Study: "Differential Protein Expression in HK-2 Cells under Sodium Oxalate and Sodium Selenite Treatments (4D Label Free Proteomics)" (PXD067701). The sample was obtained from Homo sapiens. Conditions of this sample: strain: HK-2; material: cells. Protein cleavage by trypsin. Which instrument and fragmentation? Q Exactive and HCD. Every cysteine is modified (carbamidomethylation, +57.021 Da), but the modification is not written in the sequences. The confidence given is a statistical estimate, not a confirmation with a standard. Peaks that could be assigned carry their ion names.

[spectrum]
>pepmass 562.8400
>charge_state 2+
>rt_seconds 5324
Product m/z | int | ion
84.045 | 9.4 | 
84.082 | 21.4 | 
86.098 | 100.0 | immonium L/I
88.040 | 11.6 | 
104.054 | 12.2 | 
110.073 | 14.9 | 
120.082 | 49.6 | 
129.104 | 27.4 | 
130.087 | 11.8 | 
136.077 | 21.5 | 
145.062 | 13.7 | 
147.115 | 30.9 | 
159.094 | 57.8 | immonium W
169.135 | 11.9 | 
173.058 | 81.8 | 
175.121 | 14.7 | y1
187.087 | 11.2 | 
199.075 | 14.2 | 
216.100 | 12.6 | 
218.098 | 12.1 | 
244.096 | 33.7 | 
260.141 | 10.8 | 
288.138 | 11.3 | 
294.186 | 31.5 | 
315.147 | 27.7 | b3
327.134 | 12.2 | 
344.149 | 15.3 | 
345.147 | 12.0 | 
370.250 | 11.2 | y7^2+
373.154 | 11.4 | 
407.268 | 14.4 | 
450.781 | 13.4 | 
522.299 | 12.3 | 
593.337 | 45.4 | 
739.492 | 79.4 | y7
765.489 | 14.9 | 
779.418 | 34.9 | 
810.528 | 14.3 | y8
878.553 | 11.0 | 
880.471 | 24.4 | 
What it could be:
  GAWAPAVALLR (50%)